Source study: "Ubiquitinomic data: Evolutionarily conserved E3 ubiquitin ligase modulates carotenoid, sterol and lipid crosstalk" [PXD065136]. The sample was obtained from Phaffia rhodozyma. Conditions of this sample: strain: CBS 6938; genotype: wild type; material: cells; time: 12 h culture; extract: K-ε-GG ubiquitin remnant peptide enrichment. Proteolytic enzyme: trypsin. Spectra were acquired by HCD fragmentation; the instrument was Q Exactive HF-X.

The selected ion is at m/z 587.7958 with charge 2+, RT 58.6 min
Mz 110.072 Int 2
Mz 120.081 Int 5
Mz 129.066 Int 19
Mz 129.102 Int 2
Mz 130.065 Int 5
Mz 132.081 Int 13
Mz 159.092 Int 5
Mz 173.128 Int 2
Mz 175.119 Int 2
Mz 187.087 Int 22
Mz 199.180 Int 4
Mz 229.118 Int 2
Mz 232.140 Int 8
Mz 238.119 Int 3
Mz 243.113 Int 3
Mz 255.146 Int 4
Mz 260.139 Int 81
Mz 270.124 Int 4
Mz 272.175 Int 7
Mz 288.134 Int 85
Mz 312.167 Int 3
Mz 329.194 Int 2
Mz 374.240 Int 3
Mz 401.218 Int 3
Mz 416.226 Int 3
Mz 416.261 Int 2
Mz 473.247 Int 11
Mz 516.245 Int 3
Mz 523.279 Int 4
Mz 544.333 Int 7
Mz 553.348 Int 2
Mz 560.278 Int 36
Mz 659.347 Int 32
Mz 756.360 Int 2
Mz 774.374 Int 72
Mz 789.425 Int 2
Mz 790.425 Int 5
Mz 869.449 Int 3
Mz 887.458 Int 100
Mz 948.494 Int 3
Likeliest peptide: TWIDVSGSGPR (confidence 99%)
Mods: none
Molecular formula: C51H79N15O17
Monoisotopic mass: 1173.5778 Da
Backbone bonds with an ion: 9 of 10
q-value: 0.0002
From protein: Protein (A0A0F7SQ67)
Position in protein: 377-387
Taxon: Phaffia rhodozyma
Neutral mass: 1173.577 Da
Annotated peaks: 175.119 [y1], 272.175 [y2], 329.194 [y3], 416.226 [y4], 473.247 [y5], 560.278 [y6], 659.347 [y7], 774.374 [y8], 887.458 [y9], 288.134 [b2], 401.218 [b3], 516.245 [b4], 255.146 [y2-NH3], 312.167 [y3-NH3], 756.360 [y8-H2O], 869.449 [y9-H2O], 270.124 [b2-H2O], 260.139 [a2], 229.118 [int ID], 159.092 [imm(W)]